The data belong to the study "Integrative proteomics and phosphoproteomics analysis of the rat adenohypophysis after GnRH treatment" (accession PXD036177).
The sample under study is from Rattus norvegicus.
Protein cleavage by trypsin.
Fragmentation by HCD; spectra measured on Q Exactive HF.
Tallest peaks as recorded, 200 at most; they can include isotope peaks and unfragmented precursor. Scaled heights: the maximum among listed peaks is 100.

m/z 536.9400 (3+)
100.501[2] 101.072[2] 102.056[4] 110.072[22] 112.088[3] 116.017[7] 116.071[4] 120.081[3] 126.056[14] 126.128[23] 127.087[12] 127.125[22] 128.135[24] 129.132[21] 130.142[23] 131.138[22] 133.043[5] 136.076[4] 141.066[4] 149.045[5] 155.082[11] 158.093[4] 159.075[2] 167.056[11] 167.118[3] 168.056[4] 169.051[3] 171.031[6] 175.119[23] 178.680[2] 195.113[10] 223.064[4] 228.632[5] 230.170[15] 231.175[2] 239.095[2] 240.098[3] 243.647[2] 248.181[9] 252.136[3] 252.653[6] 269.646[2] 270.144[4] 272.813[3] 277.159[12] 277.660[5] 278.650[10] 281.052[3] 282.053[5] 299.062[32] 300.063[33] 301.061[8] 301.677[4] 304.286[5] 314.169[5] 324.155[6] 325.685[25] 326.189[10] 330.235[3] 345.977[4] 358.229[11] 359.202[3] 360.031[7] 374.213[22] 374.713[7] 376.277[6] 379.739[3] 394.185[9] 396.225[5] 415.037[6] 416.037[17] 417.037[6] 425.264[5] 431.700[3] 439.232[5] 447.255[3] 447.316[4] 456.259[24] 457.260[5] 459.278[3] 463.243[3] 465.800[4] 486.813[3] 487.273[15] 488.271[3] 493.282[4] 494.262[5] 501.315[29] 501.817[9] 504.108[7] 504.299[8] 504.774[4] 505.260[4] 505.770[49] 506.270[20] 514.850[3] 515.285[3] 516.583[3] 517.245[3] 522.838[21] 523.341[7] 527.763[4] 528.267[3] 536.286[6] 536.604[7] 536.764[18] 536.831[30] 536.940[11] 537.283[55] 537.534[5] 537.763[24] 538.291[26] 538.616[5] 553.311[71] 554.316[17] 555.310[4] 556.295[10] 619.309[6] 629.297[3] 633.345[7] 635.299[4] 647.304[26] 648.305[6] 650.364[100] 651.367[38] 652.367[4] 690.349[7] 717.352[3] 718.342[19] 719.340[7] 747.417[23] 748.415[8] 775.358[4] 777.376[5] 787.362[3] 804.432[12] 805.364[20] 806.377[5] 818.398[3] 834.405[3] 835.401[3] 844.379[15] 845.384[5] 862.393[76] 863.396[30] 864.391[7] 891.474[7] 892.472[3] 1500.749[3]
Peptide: (+229.16)-QEC(+57.02)ASGPPPPPSR, 99%
Modified residues: a TMT 6/10/11-plex tag on the N-terminus and carbamidomethylation on C3; Molecular formula: C65[13C]4H110N19[15N]O22S; Theoretical neutral mass: 1607.7929 Da; Error: +3.3 ppm; Share of listed intensity explained: 54%; Backbone bonds with an ion: 11 of 12; Protein match: ADAMTS-like protein 4 (Adamtsl4, Q4FZU4); Position in protein: 779-791; Protein's organism: Rattus norvegicus; Order not shown by the fragments: P11-S12
Annotated peaks: 650.364 is y6; 862.393 is b6; 553.311 is y5; 651.367 is y6 M+1; 863.396 is b6 M+1; 647.304 is b3; 325.685 is y6 2+; 128.135 is reporter ion; 456.259 is y4; 747.417 is y7; 130.142 is reporter ion; 126.128 is reporter ion; 175.119 is y1; 127.125 is reporter ion; 131.138 is reporter ion; 374.213 is y7 2+; 129.132 is reporter ion; 718.342 is b4; 554.316 is y5 M+1; 487.273 is b2; 230.170 is tag ion; 844.379 is b6-H2O; 277.159 is y5 2+; 804.432 is y8; 127.087 is int. GP-CO; 358.229 is b1; 536.940 is precursor 3+; 155.082 is int. GP; 326.189 is y6 2+ M+1; 195.113 is int. PP; 748.415 is y7 M+1; 719.340 is b4 M+1; 690.349 is a4; 891.474 is y9; 374.713 is y7 2+ M+1; 648.305 is b3 M+1; 619.309 is a3; 133.043 is C(cam) immonium; 457.260 is y4 M+1; 845.384 is b6-H2O M+1; 228.632 is y4 2+; 439.232 is y4-NH3; 277.660 is y5 2+ M+1; 158.093 is y1-NH3; 652.367 is y6 M+2; 102.056 is E immonium; 141.066 is int. AS-H2O; 892.472 is y9 M+1; 359.202 is y3; 787.362 is b5-H2O; 167.118 is int. PP-CO; 252.136 is int. GPP; 112.088 is R-NH3 immonium; 330.235 is a1; 629.297 is b3-H2O; 834.405 is a6; 459.278 is a2; 231.175 is tag ion M+1; 159.075 is int. AS; 101.072 is Q immonium